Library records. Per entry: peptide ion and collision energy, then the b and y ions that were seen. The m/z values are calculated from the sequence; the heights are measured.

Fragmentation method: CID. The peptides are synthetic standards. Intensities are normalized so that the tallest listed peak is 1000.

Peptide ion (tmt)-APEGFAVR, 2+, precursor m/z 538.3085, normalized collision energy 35
(175.119,210) [y1],
(274.187,20) [y2],
(301.207,520) [b1],
(345.224,20) [y3],
(388.208,20) [y7^2],
(398.260,20) [b2],
(492.293,30) [y4],
(527.303,410) [b3],
(549.314,480) [y5],
(584.324,110) [b4],
(678.357,20) [y6],
(731.393,210) [b5],
(775.410,1000) [y7],
(802.430,500) [b6],
(901.498,420) [b7]

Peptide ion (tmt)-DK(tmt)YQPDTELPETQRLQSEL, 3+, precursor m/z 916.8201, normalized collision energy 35
(345.197,360) [b1],
(351.731,20) [b2^2],
(373.214,10) [y6^2],
(433.263,40) [b3^2],
(476.235,10) [y4],
(497.292,270) [b4^2],
(545.818,50) [b5^2],
(552.288,10) [y9^2],
(589.319,100) [y5],
(600.815,80) [y10^2],
(603.332,1000) [b6^2],
(653.856,80) [b7^2],
(657.357,130) [y11^2],
(702.455,90) [b2],
(718.377,530) [b8^2],
(745.420,90) [y6],
(772.402,50) [y13^2],
(774.919,600) [b9^2],
(823.445,160) [b10^2],
(829.915,160) [y14^2],
(865.518,80) [b3],
(873.479,920) [y7],
(878.442,80) [y15^2],
(887.967,130) [b11^2],
(938.491,30) [b12^2],
(942.471,30) [y16^2],
(974.527,160) [y8],
(993.577,140) [b4],
(1002.520,70) [b13^2],
(1024.003,30) [y17^2],
(1080.571,240) [b14^2],
(1090.630,20) [b5],
(1103.569,70) [y9],
(1137.113,70) [b15^2],
(1200.622,800) [y10],
(1202.631,760) [y18^2],
(1205.657,70) [b6],
(1244.658,20) [b17^2],
(1313.706,120) [y11],
(1435.747,30) [b8],
(1442.749,30) [y12],
(1543.796,230) [y13],
(1548.831,60) [b9],
(1658.823,20) [y14],
(1755.876,70) [y15]

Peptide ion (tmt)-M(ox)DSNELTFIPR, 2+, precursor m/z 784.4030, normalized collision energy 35
(272.172,140) [y2],
(373.732,20) [y6^2],
(377.206,80) [b1],
(385.256,70) [y3],
(492.233,370) [b2],
(532.324,120) [y4],
(579.265,20) [b3],
(633.372,130) [y5],
(693.307,50) [b4],
(746.456,470) [y6],
(822.350,260) [b5],
(875.499,50) [y7],
(935.434,80) [b6],
(989.541,90) [y8],
(1036.482,80) [b7],
(1076.573,1000) [y9],
(1183.550,120) [b8],
(1191.600,240) [y10],
(1296.634,330) [b9],
(1393.687,10) [b10]

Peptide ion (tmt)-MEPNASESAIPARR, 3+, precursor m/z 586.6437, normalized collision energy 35
(175.119,140) [y1],
(250.159,230) [y4^2],
(306.701,70) [y5^2],
(331.220,20) [y2],
(342.219,70) [y6^2],
(361.211,120) [b1],
(385.735,530) [y7^2],
(402.257,40) [y3],
(450.257,50) [y8^2],
(490.253,660) [b2],
(493.773,70) [y9^2],
(499.310,1000) [y4],
(529.291,360) [y10^2],
(612.394,120) [y5],
(634.839,890) [y12^2],
(683.431,80) [y6],
(699.360,110) [y13^2],
(701.349,370) [b4],
(770.463,120) [y7],
(772.386,510) [b5],
(792.406,730) [b13^2],
(859.418,170) [b6],
(899.506,20) [y8],
(986.538,20) [y9],
(988.461,240) [b7],
(1057.575,50) [y10],
(1075.493,40) [b8],
(1146.530,180) [b9],
(1259.614,80) [b10]

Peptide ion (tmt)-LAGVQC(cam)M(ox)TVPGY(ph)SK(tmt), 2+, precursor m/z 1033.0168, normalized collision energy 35
(343.254,50) [b1],
(376.276,110) [y1],
(414.291,70) [b2],
(463.308,50) [y2],
(471.313,50) [b3],
(530.768,10) [y7^2],
(570.381,90) [b4],
(604.285,20) [y8^2],
(684.301,10) [y9^2],
(698.440,130) [b5],
(706.337,30) [y3],
(748.330,10) [y10^2],
(763.359,70) [y4],
(797.864,20) [y11^2],
(858.471,90) [b6],
(860.412,1000) [y5],
(861.893,350) [y13^2],
(959.480,100) [y6],
(1005.506,120) [b7],
(1060.528,40) [y7],
(1106.554,80) [b8],
(1205.622,510) [b9],
(1207.563,70) [y8],
(1302.675,20) [b10],
(1367.594,20) [y9],
(1495.652,10) [y10],
(1594.721,10) [y11],
(1602.726,20) [b12],
(1651.742,30) [y12],
(1689.758,50) [b13],
(1722.779,10) [y13]